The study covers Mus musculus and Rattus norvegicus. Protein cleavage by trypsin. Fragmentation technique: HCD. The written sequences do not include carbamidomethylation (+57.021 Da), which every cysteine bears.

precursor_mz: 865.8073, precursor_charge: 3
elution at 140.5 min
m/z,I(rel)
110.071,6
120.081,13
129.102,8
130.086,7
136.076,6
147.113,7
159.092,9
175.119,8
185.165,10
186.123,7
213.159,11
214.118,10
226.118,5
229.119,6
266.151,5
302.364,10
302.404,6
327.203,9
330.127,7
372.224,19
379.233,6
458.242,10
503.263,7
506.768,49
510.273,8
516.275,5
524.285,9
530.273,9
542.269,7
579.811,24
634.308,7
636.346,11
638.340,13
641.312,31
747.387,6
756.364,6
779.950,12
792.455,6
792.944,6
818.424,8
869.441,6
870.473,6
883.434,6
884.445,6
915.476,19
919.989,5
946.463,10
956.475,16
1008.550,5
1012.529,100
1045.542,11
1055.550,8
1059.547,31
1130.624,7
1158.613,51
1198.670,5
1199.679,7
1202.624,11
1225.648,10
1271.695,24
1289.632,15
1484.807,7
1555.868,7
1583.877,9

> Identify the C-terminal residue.
Lysine, written K.

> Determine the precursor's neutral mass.
Evaluating 3 × (m/z − 1.00728) gives 2594.400 Da.

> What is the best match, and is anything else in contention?
- GEIDFRDIIVIVNVPPAIMMPQK: 99%

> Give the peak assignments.
147.11 [y1], 372.22 [y3], 503.26 [y4], 634.31 [y5], 747.39 [y6], 818.42 [y7], 915.48 [y8], 458.24 [y8++], 1012.53 [y9], 506.77 [y9++], 1225.65 [y11], 946.46 [b8], 1059.55 [b9], 530.27 [b9++], 1158.61 [b10], 579.81 [b10++], 1271.70 [b11], 636.35 [b11++], 1484.81 [b13], 1583.88 [b14], 129.10 [y1-H2O], 130.09 [y1-NH3], 1130.62 [a10], 1555.87 [a14], 185.17 [int. IV-CO], 186.12 [int. VN-CO], 213.16 [int. IV], 214.12 [int. VN], 226.12 [int. PQ], 229.12 [int. ID], 266.15 [int. PPA], 327.20 [int. IVN], 379.23 [int. PPAI], 510.27 [int. PPAIM], 641.31 [int. PPAIMM], 120.08 [immonium F]
Looks chimeric with: EEALSFVSLVDGYFR, 2+, precursor 866.43. Ions: 175.12 [y1], 330.13 [b3], 542.27 [y4], 756.36 [y6], 869.44 [y7], 956.48 [y8], 1055.55 [y9], 1202.62 [y10]